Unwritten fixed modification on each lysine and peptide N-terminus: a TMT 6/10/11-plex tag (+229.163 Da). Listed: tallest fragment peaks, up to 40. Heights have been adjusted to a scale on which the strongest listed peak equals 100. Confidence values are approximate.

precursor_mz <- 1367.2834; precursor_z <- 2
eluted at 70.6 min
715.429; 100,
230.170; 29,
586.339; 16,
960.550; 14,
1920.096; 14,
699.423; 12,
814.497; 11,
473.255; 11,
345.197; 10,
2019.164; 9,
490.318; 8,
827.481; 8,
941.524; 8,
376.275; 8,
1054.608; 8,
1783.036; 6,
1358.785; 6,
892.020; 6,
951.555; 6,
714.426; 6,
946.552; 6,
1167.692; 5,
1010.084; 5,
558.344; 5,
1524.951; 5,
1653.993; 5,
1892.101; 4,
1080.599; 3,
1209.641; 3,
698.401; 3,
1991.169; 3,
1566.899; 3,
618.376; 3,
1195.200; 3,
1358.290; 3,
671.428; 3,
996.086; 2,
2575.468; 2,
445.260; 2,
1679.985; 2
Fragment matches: 376.275 y1 +K, 490.318 y2 +N, 618.376 y3 +Q, 715.429 y4 +P, 814.497 y5 +V, 951.555 y6 +H, 1080.599 y7 +E, 1209.641 y8 +E, 1566.899 y9 +K, 1679.985 y10 +L, 1195.200 y16²⁺, 345.197 b1 +D, 473.255 b2 +Q, 586.339 b3 +L, 699.423 b4 +I, 827.481 b5 +Q, 941.524 b6 +N, 1054.608 b7 +L, 1167.692 b8 +L, 1524.951 b9 +K, 1653.993 b10 +E, 1783.036 b11 +E, 892.020 b11²⁺, 1920.096 b12 +H, 960.550 b12²⁺, 2019.164 b13 +V, 1010.084 b13²⁺, 698.401 y4-NH3, 445.260 a2, 558.344 a3, 671.428 a4, 1892.101 a12, 1991.169 a13, 1358.290 precursor-H2O²⁺, 1358.785 precursor-NH3²⁺, 230.170 intact tag
ID: DQLIQNLLKEEHVPQNK
Estimated confidence: very strong, 99%
Close rivals: none
Mass error: -9.9 ppm
Share of listed intensity explained: 96%
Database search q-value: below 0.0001
Organism: Equus caballus
Order taken from the database: none

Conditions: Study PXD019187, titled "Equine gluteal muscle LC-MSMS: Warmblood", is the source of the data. The sample originates from Equus caballus. Experimental condition: strain: Warmblood; material: gluteus medius muscle; mixed groups: myofibrillar myopathy and control horses in one TMT10 set; extract: RIPA buffer protein extract, tryptic peptides. The peptides result from digestion with trypsin. Instrument: Q Exactive HF.